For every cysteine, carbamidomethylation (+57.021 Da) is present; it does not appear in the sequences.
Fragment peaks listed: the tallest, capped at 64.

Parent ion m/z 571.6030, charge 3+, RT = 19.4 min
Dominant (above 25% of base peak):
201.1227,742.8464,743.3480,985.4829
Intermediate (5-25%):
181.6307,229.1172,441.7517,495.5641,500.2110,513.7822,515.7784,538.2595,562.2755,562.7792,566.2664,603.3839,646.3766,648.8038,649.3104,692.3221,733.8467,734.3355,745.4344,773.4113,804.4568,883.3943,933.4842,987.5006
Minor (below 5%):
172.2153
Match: DITSSSHPDSNHFIR (highly likely)
Mods: none | Elemental formula: C72H109N23O26 | Mass error: -2.5 ppm | Cleavages seen: 5 of 14 | Source protein: U1 SNP1-associating protein 1 (USA1, Q03714) | Species: Saccharomyces cerevisiae | Measured neutral mass: 1711.787 Da
Peaks accounted for: 773.4113 y6 | 985.4829 y8 +PD | 648.8038 y11++ +SSH | 692.3221 y12++ +S | 742.8464 y13++ +T | 495.5641 y13+++ | 229.1172 b2 +DI | 733.8467 y13-H2O++ | 734.3355 y13-NH3++ | 201.1227 a2 | 649.3104 y11++ M+1 | 743.3480 y13++ M+1

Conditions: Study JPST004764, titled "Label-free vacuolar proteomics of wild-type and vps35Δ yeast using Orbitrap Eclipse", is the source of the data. Species of origin: Saccharomyces cerevisiae. Sample details: strain: BY4741; material: isolated vacuoles; genotype: vps35 deletion; time: stationary phase. Cleaved with trypsin. Instrument and fragmentation method: Orbitrap Eclipse, HCD.